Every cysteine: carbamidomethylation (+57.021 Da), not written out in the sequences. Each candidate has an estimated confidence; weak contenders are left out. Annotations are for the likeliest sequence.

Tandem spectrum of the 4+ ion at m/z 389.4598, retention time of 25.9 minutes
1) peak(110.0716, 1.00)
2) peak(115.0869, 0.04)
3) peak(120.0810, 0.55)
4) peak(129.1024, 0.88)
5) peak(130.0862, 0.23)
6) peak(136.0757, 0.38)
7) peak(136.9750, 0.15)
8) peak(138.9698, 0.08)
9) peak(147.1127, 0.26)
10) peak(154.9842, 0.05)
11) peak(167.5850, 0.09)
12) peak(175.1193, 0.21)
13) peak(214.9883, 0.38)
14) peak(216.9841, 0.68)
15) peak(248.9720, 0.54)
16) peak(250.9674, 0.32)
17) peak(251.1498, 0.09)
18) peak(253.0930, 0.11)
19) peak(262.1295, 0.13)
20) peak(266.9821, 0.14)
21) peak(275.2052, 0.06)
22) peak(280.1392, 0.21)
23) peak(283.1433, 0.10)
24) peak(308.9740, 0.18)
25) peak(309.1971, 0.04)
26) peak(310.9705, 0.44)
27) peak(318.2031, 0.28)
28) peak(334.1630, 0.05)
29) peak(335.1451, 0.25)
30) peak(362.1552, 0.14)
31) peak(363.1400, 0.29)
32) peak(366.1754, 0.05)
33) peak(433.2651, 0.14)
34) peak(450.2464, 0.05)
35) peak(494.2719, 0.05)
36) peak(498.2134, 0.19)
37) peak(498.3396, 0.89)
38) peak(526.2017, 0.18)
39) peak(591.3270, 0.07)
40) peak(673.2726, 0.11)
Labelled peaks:
147.11 y1
275.21 y2
433.27 y7 2+
129.10 y1-H2O
130.09 y1-NH3
362.16 b4-H2O
363.14 b4-NH3
526.20 b5-NH3
673.27 b6-NH3
366.18 int(DHL)
494.27 int(KDHL)
591.33 int(PKDHL)
110.07 H immonium
120.08 F immonium
136.08 Y immonium
Call: QGGHYFPKDHLKK 90%
Monoisotopic mass: 1553.8103 Da
Error: -0.1 ppm
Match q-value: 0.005
From protein: Glycine amidinotransferase, mitochondrial (GATM, P50440)
Protein positions: 110-122
Protein's organism: Homo sapiens

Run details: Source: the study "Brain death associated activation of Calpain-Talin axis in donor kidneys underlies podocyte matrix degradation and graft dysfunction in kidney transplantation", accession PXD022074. This sample is of Homo sapiens origin. Recorded for this sample: run type: fraction series; material: kidney cortex biopsy, pooled; fraction: gel slice 14. Protease used: trypsin. Recorded on Q Exactive HF.